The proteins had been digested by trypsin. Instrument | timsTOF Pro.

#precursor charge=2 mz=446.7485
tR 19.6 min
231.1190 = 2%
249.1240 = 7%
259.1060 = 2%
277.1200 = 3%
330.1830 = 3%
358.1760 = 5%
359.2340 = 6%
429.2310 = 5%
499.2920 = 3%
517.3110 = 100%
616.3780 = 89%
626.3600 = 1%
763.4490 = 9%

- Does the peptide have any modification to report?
  Nope.

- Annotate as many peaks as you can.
  517.31 is y5, 616.38 is y6, 763.45 is y7, 249.12 is a2, 359.23 is y3, 358.18 is b3-18, 499.29 is y5-18, 277.12 is b2, 259.11 is b2-18

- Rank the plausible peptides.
  1. EFVASLAR, probability 85%
2. EFVSGVVR, probability 10%
More than one sequence is compatible with the scan.

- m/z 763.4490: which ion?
  The peak at m/z 763.4490 comes from y7, that is, the last 7 residues (FVASLAR), charge 1+.

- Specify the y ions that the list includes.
  y3, y5, y6 and y7.